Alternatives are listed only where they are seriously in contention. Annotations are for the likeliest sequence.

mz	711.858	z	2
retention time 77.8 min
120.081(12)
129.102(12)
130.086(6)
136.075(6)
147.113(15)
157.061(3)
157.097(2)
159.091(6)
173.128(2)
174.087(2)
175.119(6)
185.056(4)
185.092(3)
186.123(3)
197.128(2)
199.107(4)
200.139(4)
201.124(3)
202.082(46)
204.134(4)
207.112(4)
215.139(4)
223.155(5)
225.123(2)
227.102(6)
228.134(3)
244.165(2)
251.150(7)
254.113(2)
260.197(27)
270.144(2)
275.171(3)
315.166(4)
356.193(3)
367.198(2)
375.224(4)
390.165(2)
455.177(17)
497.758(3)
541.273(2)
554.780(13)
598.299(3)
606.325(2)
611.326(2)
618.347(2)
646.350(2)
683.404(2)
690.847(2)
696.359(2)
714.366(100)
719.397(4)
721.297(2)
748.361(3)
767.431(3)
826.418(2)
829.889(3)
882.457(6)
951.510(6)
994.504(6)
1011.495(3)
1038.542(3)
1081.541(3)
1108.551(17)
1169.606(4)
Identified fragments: y1-H2O at 129.102; y1-NH3 at 130.086; Imm-Y at 136.075; y1 at 147.113; a2 at 174.087; b2-NH3 at 185.056; y2-H2O at 186.123; b2 at 202.082; y2 at 204.134; y3 at 275.171; b3 at 315.166; internal PEY at 390.165; y10^2+ at 554.780; y11^2+ at 611.326; y6 at 618.347; y7 at 719.397; y8 at 882.457; y9 at 1011.495; y10 at 1108.551
Sequence: SNLPEYTTEIAGK
Match confidence: secure, 99%
Runners-up: none
Mods: none
Theoretical neutral mass: 1421.7038 Da
Intensity explained: 35%
Bond coverage: 9 of 12
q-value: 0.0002
Taxon: Homo sapiens

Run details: Source species: Homo sapiens. The sample: strain: SUM159; material: cancer cells; resistance: MZ1-resistant; extract: total proteome. enzyme=trypsin. Frag. method: HCD.